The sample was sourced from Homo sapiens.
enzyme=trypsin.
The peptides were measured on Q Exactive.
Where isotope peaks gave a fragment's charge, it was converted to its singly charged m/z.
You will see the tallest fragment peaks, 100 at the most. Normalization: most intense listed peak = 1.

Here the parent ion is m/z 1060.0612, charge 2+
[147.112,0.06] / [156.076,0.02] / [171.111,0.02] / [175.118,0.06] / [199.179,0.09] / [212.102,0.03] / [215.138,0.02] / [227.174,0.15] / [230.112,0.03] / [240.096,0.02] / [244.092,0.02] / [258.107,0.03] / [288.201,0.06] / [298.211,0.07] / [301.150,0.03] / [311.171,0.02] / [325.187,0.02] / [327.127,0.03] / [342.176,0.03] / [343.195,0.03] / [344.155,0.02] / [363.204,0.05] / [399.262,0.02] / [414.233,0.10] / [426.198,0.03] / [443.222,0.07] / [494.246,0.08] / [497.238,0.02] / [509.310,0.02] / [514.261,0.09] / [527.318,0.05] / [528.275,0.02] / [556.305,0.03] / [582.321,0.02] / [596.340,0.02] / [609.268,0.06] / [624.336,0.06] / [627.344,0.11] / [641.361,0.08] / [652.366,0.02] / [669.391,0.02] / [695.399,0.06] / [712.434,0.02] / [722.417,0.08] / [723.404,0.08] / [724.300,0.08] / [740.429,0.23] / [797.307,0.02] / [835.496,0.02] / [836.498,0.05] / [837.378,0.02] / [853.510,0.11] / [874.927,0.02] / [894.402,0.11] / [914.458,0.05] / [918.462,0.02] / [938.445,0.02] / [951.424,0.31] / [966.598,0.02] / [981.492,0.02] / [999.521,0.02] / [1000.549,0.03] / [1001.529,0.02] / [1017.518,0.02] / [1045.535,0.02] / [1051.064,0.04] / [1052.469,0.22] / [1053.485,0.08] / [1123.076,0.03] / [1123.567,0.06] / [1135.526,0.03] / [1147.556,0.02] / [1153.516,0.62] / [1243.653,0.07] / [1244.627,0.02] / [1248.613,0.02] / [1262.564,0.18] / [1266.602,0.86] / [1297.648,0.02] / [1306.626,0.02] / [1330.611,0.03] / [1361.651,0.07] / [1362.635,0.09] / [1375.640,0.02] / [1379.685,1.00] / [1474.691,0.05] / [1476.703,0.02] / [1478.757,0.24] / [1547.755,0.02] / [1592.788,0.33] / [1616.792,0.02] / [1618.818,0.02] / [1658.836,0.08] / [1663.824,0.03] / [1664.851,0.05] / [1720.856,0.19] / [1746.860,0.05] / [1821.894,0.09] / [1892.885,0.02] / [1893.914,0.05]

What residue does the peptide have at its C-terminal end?
It is lysine (K).

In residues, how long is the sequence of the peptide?
21 residues.

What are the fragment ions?
147.112 [y1 +K], 363.204 [y3 +CL], 494.246 [y4 +M], 609.268 [y5 +D], 724.300 [y6 +D], 837.378 [y7 +I], 894.402 [y8 +G], 951.424 [y9 +G], 1052.469 [y10 +T], 1153.516 [y11 +T], 1266.602 [y12 +L], 1379.685 [y13 +I], 1478.757 [y14 +V], 1592.788 [y15 +N], 1663.824 [y16 +A], 1720.856 [y17 +G], 1821.894 [y18 +T], 227.174 [b2 +IL], 298.211 [b3 +A], 399.262 [b4 +T], 527.318 [b6 +GA], 641.361 [b7 +N], 740.429 [b8 +V], 853.510 [b9 +I], 966.598 [b10 +L], 938.445 [y19-NH3²⁺], 509.310 [b6-H2O], 624.336 [b7-NH3], 722.417 [b8-H2O], 723.404 [b8-NH3], 835.496 [b9-H2O], 199.179 [a2], 712.434 [a8], 1051.064 [parent-H2O²⁺], 171.111 [int(GI)], 212.102 [int(ATG-H2O)], 215.138 [int(LT)], 230.112 [int(ATG)], 301.150 [int(ATGA)], 342.176 [int(GANV)], 343.195 [int(LATG)], 344.155 [int(TGAN)]

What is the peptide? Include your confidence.
ILATGANVILTTGGIDDMCLK (0.99)

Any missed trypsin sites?
No.

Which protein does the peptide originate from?
T-complex protein 1 subunit alpha (TCP1, P17987), residues 278 to 298.

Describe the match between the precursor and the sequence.
We calculate m/z 1060.0605, so the error is +0.7 ppm.

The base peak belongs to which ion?
Assignment for m/z 1379.685: y13, i.e. the last 13 residues (ILTTGGIDDMCLK), charge 1+.